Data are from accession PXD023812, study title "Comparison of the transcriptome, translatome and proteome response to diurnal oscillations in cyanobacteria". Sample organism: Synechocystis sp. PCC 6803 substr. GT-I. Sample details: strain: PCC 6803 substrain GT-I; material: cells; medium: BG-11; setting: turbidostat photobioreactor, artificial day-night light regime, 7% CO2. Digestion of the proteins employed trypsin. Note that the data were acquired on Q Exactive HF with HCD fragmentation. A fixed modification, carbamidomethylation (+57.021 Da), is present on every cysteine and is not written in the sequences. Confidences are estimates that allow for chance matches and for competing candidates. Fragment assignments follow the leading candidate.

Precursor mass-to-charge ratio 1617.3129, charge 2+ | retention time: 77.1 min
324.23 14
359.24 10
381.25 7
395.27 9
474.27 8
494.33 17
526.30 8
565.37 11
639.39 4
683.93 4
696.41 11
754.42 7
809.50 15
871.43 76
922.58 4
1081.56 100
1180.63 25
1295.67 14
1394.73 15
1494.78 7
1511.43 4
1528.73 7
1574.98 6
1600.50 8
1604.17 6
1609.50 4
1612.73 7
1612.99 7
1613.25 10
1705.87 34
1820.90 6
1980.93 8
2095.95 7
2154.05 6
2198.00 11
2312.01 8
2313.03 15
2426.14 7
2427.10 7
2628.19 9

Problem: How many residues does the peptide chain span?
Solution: 30 residues in total.

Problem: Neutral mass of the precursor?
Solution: 3232.611 Da; that is (m/z − 1.00728) times 2.

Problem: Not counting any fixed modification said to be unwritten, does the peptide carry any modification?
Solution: Yes, record deamidation on N12.

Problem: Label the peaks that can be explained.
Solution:
ion	m/z
y3 +AIR	359.24
y4 +D	474.27
y8	871.43
y10 +PI	1081.56
y11 +V	1180.63
y12 +D	1295.67
y13 +V	1394.73
y16 +PDV	1705.87
y17 +D	1820.90
y18 +C	1980.93
y19 +N(deam)	2095.95
b4	381.25
b5 +I	494.33
b8 +IAM	809.50
b9 +L	922.58
b14	1528.73
internal-IPI	324.23
internal-PIIA	395.27
internal-PIIAM	526.30
internal-PIIAML	639.39

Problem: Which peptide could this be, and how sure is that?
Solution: LGIPIIAMLDTN(deam)CDPDVVDVPIPANDDAIR, 0.95

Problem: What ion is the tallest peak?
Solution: The signal at m/z 1081.56 is annotated y10: the last 10 residues (PIPANDDAIR), charge 1+.

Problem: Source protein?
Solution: Small ribosomal subunit protein uS2 (rpsB, P74071), residues 179 to 208.

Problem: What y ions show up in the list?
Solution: y3, y4, y8, y10, y11, y12, y13, y16, y17, y18 and y19.

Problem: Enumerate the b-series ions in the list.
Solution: b4, b5, b8, b9 and b14.